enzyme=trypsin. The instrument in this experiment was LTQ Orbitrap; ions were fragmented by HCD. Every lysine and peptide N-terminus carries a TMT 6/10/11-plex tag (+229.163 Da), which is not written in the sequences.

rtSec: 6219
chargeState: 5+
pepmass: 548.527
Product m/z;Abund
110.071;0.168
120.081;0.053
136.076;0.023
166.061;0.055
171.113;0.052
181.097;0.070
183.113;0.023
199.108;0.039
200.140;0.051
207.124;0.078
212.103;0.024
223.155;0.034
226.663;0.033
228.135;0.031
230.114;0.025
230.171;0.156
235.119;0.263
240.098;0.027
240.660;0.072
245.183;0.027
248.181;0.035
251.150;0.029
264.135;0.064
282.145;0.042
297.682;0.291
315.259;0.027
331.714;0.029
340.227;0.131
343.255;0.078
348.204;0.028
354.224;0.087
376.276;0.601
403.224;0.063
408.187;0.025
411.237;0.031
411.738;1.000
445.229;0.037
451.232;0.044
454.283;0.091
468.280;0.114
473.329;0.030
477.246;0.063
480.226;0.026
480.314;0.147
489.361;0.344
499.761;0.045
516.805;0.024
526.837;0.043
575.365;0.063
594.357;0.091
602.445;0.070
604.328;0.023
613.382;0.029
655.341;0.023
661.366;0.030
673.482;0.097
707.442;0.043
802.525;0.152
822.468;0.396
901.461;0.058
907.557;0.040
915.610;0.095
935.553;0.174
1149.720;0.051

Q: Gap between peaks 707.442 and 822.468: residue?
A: A difference of 115.026 is observed; it matches aspartate (D), residue mass 115.027.

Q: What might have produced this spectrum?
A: IHNIDIPTTQQVPHIEALLK (confidence 99%)

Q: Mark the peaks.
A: [(376.276, "y1 +K"), (489.361, "y2 +L"), (245.183, "y2++"), (602.445, "y3 +L"), (673.482, "y4 +A"), (802.525, "y5 +E"), (915.610, "y6 +I"), (526.837, "y7++ +H"), (1149.720, "y8 +P"), (575.365, "y8++"), (343.255, "b1 +I"), (480.314, "b2 +H"), (240.660, "b2++"), (594.357, "b3 +N"), (297.682, "b3++"), (707.442, "b4 +I"), (354.224, "b4++"), (822.468, "b5 +D"), (411.738, "b5++"), (935.553, "b6 +I"), (468.280, "b6++"), (516.805, "b7++ +P"), (403.224, "b5-NH3++"), (315.259, "a1"), (907.557, "a6"), (171.113, "int PT-CO"), (181.097, "int PT-H2O"), (199.108, "int PT"), (200.140, "int NI-CO"), (207.124, "int PH-CO"), (212.103, "int TQ-H2O"), (223.155, "int HI-CO"), (228.135, "int NI"), (230.114, "int TQ"), (235.119, "int PH"), (251.150, "int HI"), (348.204, "int PHI"), (451.232, "int HIEA"), (477.246, "int PHIE"), (655.341, "int PTTQQV"), (661.366, "int PHIEAL"), (110.071, "imm. H"), (230.171, "whole tag")]

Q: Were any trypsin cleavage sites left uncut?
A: No, none.

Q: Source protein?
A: Structural maintenance of chromosomes flexible hinge domain-containing protein 1 (SMCHD1, A6NHR9), residues 1674 to 1693.

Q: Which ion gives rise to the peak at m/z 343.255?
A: m/z 343.255 is assigned as b1, that is, the first residue (I), charge 1+.